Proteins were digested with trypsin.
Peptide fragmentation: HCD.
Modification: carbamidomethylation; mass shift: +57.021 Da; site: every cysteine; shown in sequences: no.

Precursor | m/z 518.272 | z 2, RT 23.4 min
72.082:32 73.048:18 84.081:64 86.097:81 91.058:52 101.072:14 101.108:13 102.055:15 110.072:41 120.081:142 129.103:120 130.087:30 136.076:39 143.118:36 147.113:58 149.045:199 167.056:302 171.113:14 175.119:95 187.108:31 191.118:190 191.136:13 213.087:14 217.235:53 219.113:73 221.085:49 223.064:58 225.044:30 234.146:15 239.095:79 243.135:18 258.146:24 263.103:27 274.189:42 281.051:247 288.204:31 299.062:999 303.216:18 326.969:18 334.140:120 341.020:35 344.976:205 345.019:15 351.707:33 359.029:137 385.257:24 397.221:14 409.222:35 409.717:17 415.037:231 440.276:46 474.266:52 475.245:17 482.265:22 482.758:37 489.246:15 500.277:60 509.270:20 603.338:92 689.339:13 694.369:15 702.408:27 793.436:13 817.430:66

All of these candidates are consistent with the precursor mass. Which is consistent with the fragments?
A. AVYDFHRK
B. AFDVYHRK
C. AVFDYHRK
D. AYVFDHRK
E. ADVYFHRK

AFDVYHRK, choice B.

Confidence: 0.99
Peaks accounted for: 147.113 [y1] | 303.216 [y2] | 440.276 [y3] | 603.338 [y4] | 702.408 [y5] | 351.707 [y5++] | 817.430 [y6] | 409.222 [y6++] | 482.758 [y7++] | 219.113 [b2] | 334.140 [b3] | 129.103 [y1-H2O] | 130.087 [y1-NH3] | 191.118 [a2] | 509.270 [parent-H2O++] | 72.082 [Imm-V] | 84.081 [Imm-K-NH3] | 101.108 [Imm-K] | 110.072 [Imm-H] | 120.081 [Imm-F] | 136.076 [Imm-Y]